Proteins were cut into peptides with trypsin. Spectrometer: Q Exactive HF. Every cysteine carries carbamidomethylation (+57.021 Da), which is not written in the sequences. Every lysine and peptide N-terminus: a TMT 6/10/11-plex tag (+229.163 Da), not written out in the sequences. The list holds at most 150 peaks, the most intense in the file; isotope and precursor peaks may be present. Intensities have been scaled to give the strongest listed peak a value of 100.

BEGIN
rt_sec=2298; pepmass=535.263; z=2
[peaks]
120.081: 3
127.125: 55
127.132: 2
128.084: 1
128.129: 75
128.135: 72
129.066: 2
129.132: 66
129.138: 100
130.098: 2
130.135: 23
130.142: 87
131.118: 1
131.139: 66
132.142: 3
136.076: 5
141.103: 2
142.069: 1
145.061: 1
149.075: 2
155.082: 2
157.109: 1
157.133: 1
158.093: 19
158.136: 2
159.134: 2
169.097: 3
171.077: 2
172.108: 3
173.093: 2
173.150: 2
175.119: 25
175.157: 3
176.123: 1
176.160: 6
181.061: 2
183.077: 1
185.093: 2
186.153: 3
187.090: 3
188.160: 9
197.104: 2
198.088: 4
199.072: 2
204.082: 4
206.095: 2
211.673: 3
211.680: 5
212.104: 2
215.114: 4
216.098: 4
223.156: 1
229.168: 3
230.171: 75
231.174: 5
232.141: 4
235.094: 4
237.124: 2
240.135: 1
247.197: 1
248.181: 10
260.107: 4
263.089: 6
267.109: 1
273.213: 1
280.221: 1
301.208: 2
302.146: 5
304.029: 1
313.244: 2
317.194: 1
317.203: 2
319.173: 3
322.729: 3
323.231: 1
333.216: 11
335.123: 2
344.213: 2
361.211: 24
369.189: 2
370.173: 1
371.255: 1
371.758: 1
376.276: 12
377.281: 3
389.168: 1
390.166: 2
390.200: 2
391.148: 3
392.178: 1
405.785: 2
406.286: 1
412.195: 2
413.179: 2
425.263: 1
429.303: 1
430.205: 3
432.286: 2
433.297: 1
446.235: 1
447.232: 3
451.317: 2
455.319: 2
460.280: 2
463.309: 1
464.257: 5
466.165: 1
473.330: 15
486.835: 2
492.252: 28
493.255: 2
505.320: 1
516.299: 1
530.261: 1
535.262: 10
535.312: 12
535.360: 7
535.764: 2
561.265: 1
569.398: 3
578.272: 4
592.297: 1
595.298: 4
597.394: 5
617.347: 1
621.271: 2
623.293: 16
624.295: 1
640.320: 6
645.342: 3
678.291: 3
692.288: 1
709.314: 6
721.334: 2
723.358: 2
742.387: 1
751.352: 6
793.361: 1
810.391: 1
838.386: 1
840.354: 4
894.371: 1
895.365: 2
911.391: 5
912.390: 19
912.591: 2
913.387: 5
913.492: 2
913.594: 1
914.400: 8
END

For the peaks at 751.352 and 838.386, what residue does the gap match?
Taking the difference yields 87.034, in agreement with serine (S), residue mass 87.032.

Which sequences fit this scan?
MMMQSGR
Conf.: secure

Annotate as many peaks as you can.
129.138 reporter ion, 130.142 reporter ion, 230.171 intact tag, 128.129 reporter ion, 128.135 reporter ion, 131.139 reporter ion, 129.132 reporter ion, 127.125 reporter ion, 492.252 b2, 175.119 y1, 361.211 b1, 130.135 reporter ion, 158.093 y1-NH3, 623.293 b3, 333.216 a1, 535.262 precursor++, 751.352 b4, 709.314 y6, 464.257 a2, 231.174 intact tag iso1, 302.146 y3-NH3, 578.272 y5, 215.114 y2-NH3, 595.298 a3, 232.141 y2, 430.205 y4-NH3, 319.173 y3, 447.232 y4, 391.148 int. MMQ, 132.142 reporter ion iso1, 127.132 reporter ion, 723.358 a4, 535.764 precursor++ iso1, 493.255 b2 iso1, 810.391 a5, 176.123 y1 iso1, 157.109 y1-H2O, 624.295 b3 iso1, 692.288 y6-NH3, 838.386 b5

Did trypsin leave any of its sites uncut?
No site was missed.